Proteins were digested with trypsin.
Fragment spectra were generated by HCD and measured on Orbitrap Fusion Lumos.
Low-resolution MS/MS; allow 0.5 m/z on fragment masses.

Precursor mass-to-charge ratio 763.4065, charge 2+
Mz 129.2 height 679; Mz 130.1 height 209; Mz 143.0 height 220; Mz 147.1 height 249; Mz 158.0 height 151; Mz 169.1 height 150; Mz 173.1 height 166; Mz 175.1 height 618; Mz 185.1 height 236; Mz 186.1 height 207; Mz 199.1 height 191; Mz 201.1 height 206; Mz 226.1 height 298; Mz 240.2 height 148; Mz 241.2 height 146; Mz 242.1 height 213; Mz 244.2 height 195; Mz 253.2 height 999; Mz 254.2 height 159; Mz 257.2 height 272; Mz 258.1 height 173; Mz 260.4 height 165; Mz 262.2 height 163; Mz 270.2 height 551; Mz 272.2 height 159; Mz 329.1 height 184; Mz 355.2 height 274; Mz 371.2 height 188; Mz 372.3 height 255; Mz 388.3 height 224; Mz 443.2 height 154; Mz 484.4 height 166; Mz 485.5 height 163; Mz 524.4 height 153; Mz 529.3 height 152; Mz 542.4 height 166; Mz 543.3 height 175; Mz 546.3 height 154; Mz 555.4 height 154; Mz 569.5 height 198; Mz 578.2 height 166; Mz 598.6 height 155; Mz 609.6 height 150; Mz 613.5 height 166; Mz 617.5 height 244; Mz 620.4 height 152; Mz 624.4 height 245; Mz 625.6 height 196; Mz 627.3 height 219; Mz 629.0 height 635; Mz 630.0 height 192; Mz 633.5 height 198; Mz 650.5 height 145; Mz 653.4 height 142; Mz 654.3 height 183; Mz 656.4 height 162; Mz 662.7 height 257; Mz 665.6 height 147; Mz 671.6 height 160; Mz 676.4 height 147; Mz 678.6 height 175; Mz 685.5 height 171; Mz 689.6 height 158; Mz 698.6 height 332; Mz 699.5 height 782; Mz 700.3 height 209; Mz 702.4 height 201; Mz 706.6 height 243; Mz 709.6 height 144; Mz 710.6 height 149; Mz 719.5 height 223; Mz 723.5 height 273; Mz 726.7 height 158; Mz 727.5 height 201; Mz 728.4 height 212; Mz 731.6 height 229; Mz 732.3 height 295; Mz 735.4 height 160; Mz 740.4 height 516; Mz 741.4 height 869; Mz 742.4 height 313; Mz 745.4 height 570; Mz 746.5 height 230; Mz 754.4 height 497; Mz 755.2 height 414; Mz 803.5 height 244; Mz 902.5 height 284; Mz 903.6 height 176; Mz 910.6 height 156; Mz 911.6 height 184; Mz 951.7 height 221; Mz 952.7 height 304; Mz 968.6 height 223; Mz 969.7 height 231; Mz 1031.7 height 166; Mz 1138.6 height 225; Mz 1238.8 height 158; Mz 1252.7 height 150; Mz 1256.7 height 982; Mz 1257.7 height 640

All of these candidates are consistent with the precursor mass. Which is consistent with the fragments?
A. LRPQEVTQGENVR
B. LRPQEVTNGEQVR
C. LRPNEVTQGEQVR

A

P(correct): 99%
Fragment ions: 253.2 b2-NH3+, 1256.7 y11+, 1257.7 y11+ M+1, 629.0 y11++, 175.1 y1+, 270.2 b2+, 754.4 precursor-H2O++, 952.7 b8+, 902.5 y8+, 723.5 b6+, 257.2 y2-NH3+, 624.4 b5+, 803.5 y7+, 1138.6 b10+, 388.3 y3+, 702.4 y6+, 371.2 y3-NH3+, 903.6 y8+ M+1, 1031.7 y9+, 1252.7 b11+